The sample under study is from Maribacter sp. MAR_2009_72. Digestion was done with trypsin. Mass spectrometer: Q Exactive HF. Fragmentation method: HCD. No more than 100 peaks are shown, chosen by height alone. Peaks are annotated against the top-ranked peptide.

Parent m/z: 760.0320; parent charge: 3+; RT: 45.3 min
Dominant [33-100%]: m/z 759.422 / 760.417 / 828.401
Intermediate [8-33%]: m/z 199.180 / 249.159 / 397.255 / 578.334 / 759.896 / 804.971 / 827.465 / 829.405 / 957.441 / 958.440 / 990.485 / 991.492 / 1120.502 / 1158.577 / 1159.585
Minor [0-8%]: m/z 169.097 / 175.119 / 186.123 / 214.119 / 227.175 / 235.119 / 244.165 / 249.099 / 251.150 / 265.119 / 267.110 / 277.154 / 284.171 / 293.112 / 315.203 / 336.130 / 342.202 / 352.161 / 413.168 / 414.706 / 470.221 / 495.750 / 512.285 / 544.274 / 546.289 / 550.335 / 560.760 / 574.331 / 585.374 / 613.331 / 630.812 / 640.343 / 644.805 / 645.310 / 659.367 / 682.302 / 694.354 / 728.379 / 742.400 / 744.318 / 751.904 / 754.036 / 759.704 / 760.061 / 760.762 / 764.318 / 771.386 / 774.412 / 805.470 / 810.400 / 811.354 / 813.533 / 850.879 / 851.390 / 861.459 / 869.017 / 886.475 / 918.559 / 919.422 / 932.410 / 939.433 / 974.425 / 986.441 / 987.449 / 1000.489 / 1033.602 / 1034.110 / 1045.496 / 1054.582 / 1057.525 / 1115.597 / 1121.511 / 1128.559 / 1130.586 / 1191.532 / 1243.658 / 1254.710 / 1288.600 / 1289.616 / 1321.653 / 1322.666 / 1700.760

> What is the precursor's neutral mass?
The value is 2277.074 Da, the product of (m/z − 1.00728) and 3.

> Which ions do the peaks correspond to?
{"397.255": "y3", "512.285": "y4", "640.343": "y5", "771.386": "y6", "828.401": "y7", "414.706": "y7^2", "957.441": "y8", "1120.502": "y9", "560.760": "y9^2", "1191.532": "y10", "1288.600": "y11", "644.805": "y11^2", "1700.760": "y15", "850.879": "y15^2", "919.422": "y16^2", "227.175": "b2", "342.202": "b3", "578.334": "b5", "861.459": "b8", "990.485": "b9", "495.750": "b9^2", "544.274": "b10^2", "1158.577": "b11", "1321.653": "b12", "810.400": "y7-H2O", "939.433": "y8-H2O", "470.221": "y8-H2O^2", "932.410": "b17-H2O^2", "199.180": "a2", "550.335": "a5", "1130.586": "a11", "754.036": "prec-H2O^3", "169.097": "int(PA)", "235.119": "int(HP)", "251.150": "int(HL)", "265.119": "int(YE-CO)", "293.112": "int(YE)", "352.161": "int(DVH)", "413.168": "int(PADE)", "645.310": "y11^2 M+1", "829.405": "y7 M+1", "958.440": "y8 M+1", "991.492": "b9 M+1", "1121.511": "y9 M+1", "1159.585": "b11 M+1", "1322.666": "b12 M+1"}

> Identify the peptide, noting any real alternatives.
1. IIDVHPADEPAYEGMQDHLK - 99%

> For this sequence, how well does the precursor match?
That is an error of +0.3 ppm, since the calculated m/z is 760.0318.

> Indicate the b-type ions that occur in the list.
b2, b3, b5, b8, b9, b10, b11 and b12.

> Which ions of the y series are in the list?
y3, y4, y5, y6, y7, y8, y9, y10, y11, y15 and y16.